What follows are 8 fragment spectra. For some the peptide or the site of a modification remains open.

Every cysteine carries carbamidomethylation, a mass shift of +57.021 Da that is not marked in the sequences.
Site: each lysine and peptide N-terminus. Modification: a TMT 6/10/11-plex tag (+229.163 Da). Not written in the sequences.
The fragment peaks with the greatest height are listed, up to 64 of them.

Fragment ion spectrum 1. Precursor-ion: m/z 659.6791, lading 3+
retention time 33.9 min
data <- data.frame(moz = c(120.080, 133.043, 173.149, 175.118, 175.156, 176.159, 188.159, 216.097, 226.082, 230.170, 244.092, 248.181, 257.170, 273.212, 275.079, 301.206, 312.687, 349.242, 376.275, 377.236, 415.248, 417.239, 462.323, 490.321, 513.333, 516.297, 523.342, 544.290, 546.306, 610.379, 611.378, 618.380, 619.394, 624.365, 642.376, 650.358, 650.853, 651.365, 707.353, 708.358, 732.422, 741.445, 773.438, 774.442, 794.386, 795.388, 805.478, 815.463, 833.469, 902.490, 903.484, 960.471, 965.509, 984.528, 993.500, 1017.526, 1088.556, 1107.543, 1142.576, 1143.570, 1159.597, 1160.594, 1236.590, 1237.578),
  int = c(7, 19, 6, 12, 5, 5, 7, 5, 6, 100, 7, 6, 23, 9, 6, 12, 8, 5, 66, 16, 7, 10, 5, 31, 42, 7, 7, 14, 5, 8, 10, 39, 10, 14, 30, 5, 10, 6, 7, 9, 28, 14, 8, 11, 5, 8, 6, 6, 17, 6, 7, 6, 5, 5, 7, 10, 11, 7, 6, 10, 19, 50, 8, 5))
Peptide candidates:
1. FIQNTCNEVEHK (high, 99%)
Mods: only the fixed ones
Intensity explained: 61%
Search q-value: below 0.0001
Interpreted peaks: immonium F = 120.080; immonium C(cam) = 133.043; internal-NT = 216.097; internal-NE-H2O = 226.082; tag ion = 230.170; internal-NE = 244.092; y2 2+ = 257.170; internal-CN = 275.079; y3-H2O 2+ = 312.687; a1 = 349.242; y1 = 376.275; b1 = 377.236; a2 = 462.323; b2 = 490.321; y2 = 513.333; b3 = 618.380; y3-H2O = 624.365; y3 = 642.376; b4 = 732.422; y4 = 741.445; a5 = 805.478; b5-H2O = 815.463; b5 = 833.469; a6 = 965.509; y6 = 984.528; b6 = 993.500; b7 = 1107.543; b8 = 1236.590

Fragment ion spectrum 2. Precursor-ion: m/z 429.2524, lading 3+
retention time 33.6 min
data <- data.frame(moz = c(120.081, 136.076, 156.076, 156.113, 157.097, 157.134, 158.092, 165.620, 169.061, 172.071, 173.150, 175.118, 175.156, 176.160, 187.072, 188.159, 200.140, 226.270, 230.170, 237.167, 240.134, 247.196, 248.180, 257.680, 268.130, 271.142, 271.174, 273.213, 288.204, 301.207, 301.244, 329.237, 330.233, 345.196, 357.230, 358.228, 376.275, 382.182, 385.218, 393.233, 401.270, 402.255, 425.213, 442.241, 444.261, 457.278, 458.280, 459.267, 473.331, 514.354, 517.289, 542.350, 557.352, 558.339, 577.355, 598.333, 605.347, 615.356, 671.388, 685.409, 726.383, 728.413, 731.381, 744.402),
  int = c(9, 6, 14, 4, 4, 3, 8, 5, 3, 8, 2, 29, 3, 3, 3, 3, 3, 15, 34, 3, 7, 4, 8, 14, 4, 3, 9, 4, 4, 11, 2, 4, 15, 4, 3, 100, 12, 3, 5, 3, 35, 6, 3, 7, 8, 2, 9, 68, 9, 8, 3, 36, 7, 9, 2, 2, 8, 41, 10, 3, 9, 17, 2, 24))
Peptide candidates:
1. QAIEGVGNLR (high, 99%)
Mods: only the fixed ones
Intensity explained: 69%
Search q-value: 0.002
Interpreted peaks: internal-GV = 157.097; y1-NH3 = 158.092; internal-EG-H2O = 169.061; internal-GN = 172.071; y1 = 175.118; internal-EG = 187.072; tag ion = 230.170; internal-VGN = 271.142; y2-NH3 = 271.174; y2 = 288.204; a1 = 330.233; b1 = 358.228; y3-NH3 = 385.218; a2 = 401.270; y4-NH3 = 442.241; y4 = 459.267; a3 = 514.354; b3 = 542.350; y5 = 558.339; y6-NH3 = 598.333; y6 = 615.356; b4 = 671.388; y7-H2O = 726.383; b5 = 728.413; y7 = 744.402

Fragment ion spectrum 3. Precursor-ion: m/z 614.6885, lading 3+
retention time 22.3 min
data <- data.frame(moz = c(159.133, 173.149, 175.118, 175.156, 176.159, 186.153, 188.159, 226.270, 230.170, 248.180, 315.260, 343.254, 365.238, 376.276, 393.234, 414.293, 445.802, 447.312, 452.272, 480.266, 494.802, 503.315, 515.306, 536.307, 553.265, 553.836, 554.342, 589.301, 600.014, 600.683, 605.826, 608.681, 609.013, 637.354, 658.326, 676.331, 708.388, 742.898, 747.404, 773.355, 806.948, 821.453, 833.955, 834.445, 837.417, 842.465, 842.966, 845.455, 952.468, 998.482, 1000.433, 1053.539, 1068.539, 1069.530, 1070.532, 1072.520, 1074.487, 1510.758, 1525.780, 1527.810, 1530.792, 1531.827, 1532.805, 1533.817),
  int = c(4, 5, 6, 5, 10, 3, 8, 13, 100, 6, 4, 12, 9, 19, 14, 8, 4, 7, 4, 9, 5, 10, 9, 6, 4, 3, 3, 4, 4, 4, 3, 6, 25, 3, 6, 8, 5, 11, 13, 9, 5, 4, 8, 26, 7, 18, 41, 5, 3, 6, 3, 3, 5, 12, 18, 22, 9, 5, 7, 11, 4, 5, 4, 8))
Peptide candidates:
1. KFRDEATCK (fairly high, 90%)
Mods: only the fixed ones
Intensity explained: 30%
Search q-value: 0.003
Interpreted peaks: tag ion = 230.170; y1 = 376.276; b3 2+ = 445.802; b4-NH3 2+ = 494.802; b4 2+ = 503.315; y2 = 536.307; precursor-H2O 3+ = 608.681; precursor-NH3 3+ = 609.013; y3 = 637.354; y4 = 708.388; y6 = 952.468

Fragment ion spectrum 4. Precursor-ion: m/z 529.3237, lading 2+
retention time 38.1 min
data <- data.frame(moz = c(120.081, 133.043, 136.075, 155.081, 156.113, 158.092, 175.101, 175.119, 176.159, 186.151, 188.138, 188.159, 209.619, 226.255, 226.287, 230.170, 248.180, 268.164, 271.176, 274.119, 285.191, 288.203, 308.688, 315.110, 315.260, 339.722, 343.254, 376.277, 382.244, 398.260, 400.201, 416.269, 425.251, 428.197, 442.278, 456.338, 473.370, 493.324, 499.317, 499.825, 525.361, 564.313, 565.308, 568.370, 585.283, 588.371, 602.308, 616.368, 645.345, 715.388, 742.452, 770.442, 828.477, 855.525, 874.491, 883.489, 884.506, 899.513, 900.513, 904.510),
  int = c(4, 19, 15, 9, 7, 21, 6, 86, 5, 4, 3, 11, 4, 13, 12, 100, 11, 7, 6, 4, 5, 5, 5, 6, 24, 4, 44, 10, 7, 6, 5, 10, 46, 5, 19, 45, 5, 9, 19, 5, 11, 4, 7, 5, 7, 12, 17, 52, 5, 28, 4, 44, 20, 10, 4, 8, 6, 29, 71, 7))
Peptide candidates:
1. IICPGLR (low, 50%)
2. LLCPGLR (low, 50%)
I/L variants: identical fragment masses.
Interpreted peaks under the best match: immonium C(cam) = 133.043; internal-PG = 155.081; y1-NH3 = 158.092; y1 = 175.119; tag ion = 230.170; internal-PGL = 268.164; y2-NH3 = 271.176; internal-IC = 274.119; y2 = 288.203; internal-CPG = 315.110; a1 = 315.260; b1 = 343.254; y4-NH3 = 425.251; internal-ICPG = 428.197; y4 = 442.278; b2 = 456.338; y5-NH3 = 585.283; a3 = 588.371; y5 = 602.308; b3 = 616.368; y6 = 715.388; a5 = 742.452; b5 = 770.442

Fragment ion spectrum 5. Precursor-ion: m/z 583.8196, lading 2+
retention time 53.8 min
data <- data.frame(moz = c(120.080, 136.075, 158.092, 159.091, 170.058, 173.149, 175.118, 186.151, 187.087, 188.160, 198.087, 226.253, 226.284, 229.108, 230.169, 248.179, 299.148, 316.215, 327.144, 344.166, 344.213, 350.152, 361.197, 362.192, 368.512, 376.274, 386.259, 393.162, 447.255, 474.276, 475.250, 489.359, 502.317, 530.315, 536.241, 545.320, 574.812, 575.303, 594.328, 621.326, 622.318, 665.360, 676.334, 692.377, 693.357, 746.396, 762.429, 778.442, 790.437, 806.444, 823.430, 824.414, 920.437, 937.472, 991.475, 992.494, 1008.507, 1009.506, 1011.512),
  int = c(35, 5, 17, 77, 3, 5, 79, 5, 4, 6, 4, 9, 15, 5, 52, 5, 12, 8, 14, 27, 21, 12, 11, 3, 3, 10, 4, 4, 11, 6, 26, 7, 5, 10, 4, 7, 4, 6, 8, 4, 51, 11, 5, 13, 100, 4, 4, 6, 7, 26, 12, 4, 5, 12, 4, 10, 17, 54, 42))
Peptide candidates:
1. NMFAIWR (high, 99%)
Mods: only the fixed ones
Intensity explained: 67%
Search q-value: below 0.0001
Interpreted peaks: immonium F = 120.080; y1-NH3 = 158.092; immonium W = 159.091; y1 = 175.118; tag ion = 230.169; a1 = 316.215; y2-NH3 = 344.166; b1 = 344.213; internal-MFA = 350.152; y2 = 361.197; a2 = 447.255; y3 = 474.276; b2 = 475.250; y4 = 545.320; precursor-H2O 2+ = 574.812; precursor-NH3 2+ = 575.303; a3 = 594.328; b3 = 622.318; a4 = 665.360; b4-NH3 = 676.334; y5 = 692.377; b4 = 693.357; a5 = 778.442; b5 = 806.444; y6 = 823.430

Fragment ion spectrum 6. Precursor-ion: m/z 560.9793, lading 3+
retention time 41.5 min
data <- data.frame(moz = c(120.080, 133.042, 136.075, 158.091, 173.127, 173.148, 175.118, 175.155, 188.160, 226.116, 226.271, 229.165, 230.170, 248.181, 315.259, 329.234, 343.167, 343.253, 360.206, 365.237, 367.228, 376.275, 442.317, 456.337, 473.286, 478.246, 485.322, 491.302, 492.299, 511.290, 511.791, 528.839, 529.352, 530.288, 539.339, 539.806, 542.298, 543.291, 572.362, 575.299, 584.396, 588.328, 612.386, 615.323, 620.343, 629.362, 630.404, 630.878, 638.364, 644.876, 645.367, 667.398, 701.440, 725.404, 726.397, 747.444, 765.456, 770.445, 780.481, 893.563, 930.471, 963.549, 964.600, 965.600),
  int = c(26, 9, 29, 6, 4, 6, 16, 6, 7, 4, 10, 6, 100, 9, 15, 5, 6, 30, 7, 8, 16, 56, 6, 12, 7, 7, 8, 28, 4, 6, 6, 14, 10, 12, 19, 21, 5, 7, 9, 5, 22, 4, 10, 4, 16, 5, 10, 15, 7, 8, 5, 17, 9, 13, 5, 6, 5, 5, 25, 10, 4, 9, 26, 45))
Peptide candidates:
1. VISTACSLEDK (high, 99%)
Mods: only the fixed ones
Intensity explained: 31%
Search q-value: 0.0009
Interpreted peaks: immonium C(cam) = 133.042; tag ion = 230.170; b1 = 329.234; y1 = 376.275; b2 = 442.317; y2-H2O = 473.286; y2 = 491.302; b3 = 529.352; b4-H2O = 612.386; y3 = 620.343; b4 = 630.404; b5 = 701.440

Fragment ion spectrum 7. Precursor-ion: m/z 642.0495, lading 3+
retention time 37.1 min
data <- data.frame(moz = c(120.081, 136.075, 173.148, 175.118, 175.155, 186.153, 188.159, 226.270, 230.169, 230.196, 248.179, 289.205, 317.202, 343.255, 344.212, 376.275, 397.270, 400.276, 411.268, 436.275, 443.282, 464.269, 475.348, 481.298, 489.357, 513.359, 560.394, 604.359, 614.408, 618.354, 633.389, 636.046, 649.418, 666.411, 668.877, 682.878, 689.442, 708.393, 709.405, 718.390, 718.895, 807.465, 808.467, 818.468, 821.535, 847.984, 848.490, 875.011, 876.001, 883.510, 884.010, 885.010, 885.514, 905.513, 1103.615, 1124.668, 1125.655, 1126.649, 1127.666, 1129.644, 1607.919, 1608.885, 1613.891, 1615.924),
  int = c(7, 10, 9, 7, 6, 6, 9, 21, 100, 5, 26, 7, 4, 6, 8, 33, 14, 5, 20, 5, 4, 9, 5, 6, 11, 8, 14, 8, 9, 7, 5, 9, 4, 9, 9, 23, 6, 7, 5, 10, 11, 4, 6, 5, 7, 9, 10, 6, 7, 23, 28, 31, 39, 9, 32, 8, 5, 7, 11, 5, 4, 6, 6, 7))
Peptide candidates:
1. SFKPTSEEALK (high, 99%)
Mods: only the fixed ones
Intensity explained: 44%
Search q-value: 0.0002
Interpreted peaks: immonium F = 120.081; tag ion = 230.169; a1 = 289.205; b1 = 317.202; y1 = 376.275; b3 2+ = 411.268; a2 = 436.275; b2 = 464.269; y2 = 489.357; y3 = 560.394; b7 2+ = 618.354; precursor-H2O 3+ = 636.046; b8 2+ = 682.878; y4 = 689.442; b9 2+ = 718.390; b9 2+ isotope = 718.895; y5 = 818.468; b3 = 821.535; y6 = 905.513; y8 = 1103.615; y10 = 1607.919

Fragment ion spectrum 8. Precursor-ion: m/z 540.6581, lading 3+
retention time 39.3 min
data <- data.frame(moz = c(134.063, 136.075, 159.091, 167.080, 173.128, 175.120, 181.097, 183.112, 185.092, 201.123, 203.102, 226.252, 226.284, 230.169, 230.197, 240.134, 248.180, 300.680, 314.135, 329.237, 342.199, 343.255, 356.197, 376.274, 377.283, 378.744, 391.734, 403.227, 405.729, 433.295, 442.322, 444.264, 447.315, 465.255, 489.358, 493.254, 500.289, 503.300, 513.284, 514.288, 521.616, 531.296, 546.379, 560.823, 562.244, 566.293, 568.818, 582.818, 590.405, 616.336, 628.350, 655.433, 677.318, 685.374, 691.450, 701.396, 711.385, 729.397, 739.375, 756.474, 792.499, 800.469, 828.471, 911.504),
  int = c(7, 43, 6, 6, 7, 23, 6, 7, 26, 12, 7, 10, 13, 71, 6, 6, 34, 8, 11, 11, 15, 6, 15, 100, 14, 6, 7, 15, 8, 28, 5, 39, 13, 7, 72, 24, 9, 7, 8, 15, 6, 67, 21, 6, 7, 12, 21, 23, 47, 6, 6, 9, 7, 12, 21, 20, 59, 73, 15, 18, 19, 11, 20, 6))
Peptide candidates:
1. VDSPTVTTTLK (high, 99%)
Mods: only the fixed ones
Intensity explained: 58%
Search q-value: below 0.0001
Interpreted peaks: internal-SP-H2O = 167.080; internal-TV-CO = 173.128; internal-TV-H2O = 183.112; internal-SP = 185.092; internal-TV = 201.123; internal-TT = 203.102; tag ion = 230.169; b1 = 329.237; y1 = 376.274; b2 = 444.264; y2 = 489.358; a3 = 503.300; b3-H2O = 513.284; b3 = 531.296; y3 = 590.405; b4 = 628.350; y4 = 691.450; a5 = 701.396; b5-H2O = 711.385; b5 = 729.397; y5 = 792.499; a6 = 800.469; b6 = 828.471; b7-H2O = 911.504

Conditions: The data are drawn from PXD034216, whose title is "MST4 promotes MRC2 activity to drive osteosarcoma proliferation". The specimen is from Homo sapiens. Recorded for this sample: strain: SaOS-2; material: osteosarcoma cells; tmt mix: MST4 overexpression and empty vector control, three replicates each. Proteins were cut into peptides with trypsin. Instrument: Orbitrap Fusion; fragmentation: HCD.